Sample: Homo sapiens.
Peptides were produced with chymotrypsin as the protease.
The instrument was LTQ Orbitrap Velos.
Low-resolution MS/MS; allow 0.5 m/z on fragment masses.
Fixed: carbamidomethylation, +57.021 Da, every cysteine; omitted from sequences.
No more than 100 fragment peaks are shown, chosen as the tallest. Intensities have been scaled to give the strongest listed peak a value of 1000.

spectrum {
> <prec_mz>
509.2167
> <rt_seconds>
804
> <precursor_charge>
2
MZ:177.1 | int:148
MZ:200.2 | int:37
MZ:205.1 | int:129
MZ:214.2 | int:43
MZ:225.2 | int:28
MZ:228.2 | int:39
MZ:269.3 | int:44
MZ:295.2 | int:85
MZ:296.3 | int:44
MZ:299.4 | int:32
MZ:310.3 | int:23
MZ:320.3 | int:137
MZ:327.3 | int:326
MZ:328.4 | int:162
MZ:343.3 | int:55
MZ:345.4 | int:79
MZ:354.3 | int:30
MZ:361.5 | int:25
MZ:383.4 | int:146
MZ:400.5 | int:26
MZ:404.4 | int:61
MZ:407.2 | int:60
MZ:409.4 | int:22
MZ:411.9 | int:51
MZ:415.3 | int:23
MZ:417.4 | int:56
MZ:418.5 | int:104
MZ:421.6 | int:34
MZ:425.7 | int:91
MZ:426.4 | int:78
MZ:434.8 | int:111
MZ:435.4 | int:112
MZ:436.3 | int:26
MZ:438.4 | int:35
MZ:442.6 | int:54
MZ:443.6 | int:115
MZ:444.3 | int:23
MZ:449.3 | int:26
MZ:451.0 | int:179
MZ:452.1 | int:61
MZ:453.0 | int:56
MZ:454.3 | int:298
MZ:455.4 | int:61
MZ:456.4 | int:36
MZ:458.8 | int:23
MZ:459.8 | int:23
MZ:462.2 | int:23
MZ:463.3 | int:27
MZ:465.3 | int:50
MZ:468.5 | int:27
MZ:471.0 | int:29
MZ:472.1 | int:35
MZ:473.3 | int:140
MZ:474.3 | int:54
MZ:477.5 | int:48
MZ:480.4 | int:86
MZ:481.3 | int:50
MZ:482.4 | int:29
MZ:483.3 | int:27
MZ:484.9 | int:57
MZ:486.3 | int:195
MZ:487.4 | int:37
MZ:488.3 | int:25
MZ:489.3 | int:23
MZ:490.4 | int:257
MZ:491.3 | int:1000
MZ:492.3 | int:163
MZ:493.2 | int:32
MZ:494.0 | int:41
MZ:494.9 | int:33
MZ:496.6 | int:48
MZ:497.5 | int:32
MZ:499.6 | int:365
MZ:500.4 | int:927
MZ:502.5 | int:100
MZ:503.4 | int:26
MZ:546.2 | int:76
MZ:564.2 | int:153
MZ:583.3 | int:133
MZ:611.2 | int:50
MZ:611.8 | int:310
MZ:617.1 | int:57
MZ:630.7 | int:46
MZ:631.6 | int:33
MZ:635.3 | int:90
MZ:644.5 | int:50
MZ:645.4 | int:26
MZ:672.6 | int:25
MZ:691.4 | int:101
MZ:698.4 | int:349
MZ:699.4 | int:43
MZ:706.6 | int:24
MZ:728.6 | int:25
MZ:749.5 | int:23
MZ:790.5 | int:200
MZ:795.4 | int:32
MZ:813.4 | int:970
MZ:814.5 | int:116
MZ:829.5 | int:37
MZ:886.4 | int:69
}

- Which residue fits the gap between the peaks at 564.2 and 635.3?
  A residue mass of 71.0, that of alanine (A), matches the observed gap of 71.1.

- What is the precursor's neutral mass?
  First m/z − 1.00728, then × 2: 1016.419 Da.

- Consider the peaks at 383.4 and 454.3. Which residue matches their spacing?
  For a gap of 70.9, the match is alanine (A), with residue mass 71.0.

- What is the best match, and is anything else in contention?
  GFDDEANHL
How sure: 99%
Other candidates: -

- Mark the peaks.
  [(269.3, "y2"), (383.4, "y3"), (454.3, "y4"), (583.3, "y5"), (698.4, "y6"), (813.4, "y7"), (205.1, "b2"), (320.3, "b3"), (564.2, "b5"), (635.3, "b6"), (749.5, "b7"), (886.4, "b8"), (177.1, "a2"), (500.4, "precursor-18^2"), (455.4, "y4 isotope"), (699.4, "y6 isotope"), (814.5, "y7 isotope")]

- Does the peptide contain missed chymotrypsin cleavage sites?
  1, namely after F2.

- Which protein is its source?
  T-complex protein 1 subunit epsilon (CCT5, P48643), residues 305 to 313.

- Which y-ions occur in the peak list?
  y2, y3, y4, y5, y6 and y7.